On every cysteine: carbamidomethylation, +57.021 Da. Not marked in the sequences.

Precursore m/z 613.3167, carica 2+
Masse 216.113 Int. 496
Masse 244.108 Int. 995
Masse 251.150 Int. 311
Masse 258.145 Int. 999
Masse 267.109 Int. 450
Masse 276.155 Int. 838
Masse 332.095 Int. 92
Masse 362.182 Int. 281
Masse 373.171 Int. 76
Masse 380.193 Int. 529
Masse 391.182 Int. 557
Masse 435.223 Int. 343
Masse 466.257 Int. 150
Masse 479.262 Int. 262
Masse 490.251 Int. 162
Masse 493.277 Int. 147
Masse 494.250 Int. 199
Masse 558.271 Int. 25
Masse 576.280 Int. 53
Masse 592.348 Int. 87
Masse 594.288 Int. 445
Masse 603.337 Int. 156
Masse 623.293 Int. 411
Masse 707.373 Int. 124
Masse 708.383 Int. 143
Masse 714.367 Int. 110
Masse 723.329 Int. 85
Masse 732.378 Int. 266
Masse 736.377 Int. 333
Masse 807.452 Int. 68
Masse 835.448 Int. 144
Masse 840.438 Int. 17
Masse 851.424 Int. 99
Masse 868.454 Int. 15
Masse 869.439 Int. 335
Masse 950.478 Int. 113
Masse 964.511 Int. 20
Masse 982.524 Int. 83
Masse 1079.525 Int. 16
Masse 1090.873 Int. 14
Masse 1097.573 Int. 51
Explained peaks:
276.155: y2 +EK
391.182: y3 +N[Deamidated]
490.251: y4 +V
603.337: y5 +L
732.378: y6 +E
869.439: y7 +H
435.223: y7++
982.524: y8 +L
244.108: b2 +GW
494.250: b4 +LH
623.293: b5 +E
736.377: b6 +L
835.448: b7 +V
950.478: b8 +N[Deamidated]
1079.525: b9 +E
258.145: y2-H2O
373.171: y3-H2O
714.367: y6-H2O
851.424: y7-H2O
964.511: y8-H2O
216.113: a2
466.257: a4
708.383: a6
807.452: a7
251.150: int. LH
267.109: int. HE
362.182: int. LHE-H2O
380.193: int. LHE
479.262: int. HELV
493.277: int. LHEL
Likeliest peptide: GWLHELVN[Deamidated]EK - high, 99%
Elemental formula: C56H84N14O17
Calculated monoisotopic mass: 1224.6139 Da
Mass error: +4.0 ppm
Backbone bonds with an ion: 8 of 9

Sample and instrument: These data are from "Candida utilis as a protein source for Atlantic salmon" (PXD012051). Sample species: Salmo salar. Protein digestion was performed with trypsin. Instrument of acquisition: Q Exactive.